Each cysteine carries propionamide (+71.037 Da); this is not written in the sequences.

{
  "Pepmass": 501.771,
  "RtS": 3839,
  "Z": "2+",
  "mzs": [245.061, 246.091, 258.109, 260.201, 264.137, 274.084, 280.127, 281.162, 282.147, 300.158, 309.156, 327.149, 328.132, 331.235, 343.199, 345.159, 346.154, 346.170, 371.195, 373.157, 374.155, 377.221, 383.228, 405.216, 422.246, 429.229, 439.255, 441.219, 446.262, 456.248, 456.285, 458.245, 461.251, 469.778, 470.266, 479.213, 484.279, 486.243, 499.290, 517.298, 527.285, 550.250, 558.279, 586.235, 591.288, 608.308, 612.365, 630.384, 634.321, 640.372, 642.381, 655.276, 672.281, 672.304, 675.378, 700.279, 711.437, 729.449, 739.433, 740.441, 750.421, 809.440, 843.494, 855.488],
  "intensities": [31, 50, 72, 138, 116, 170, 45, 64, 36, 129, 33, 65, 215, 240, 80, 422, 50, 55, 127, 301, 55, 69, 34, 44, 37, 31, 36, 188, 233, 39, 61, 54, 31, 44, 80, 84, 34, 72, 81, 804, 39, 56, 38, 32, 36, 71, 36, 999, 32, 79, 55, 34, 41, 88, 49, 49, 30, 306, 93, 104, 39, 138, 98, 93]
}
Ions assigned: [(246.091, "a2"), (258.109, "int. ADA"), (260.201, "y2"), (274.084, "b2"), (300.158, "int. LAD"), (331.235, "y3"), (345.159, "a3"), (371.195, "int. LADA"), (373.157, "b3"), (422.246, "y8 2+"), (429.229, "y4-NH3"), (446.262, "y4"), (458.245, "a4"), (486.243, "b4"), (499.290, "y5-H2O"), (517.298, "y5"), (612.365, "y6-H2O"), (630.384, "y6"), (655.276, "b6-NH3"), (672.304, "b6"), (711.437, "y7-H2O"), (729.449, "y7"), (843.494, "y8")]
Candidate: [Formyl]-MNVLADALK
Confidence: high, 90%
Molecular formula: C43H75N11O14S
Explained intensity: 63%
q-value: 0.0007
Source protein: Small ribosomal subunit protein uS8 (RPS15A, P62244)
Position in protein: 4-12
Species: Homo sapiens
Order not fixed by the main ion series: L8-K9

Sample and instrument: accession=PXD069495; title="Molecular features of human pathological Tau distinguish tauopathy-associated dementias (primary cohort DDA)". Organism(s): Homo sapiens. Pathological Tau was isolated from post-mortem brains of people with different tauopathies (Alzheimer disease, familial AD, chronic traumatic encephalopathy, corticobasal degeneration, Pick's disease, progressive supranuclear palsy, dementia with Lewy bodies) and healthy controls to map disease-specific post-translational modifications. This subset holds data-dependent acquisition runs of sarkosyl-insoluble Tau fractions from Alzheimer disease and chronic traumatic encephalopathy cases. Conditions of this sample: material: cerebral cortex; clinical group: chronic traumatic encephalopathy; extract: sarkosyl-insoluble fraction. Protease used: trypsin. MS instrument: timsTOF Pro.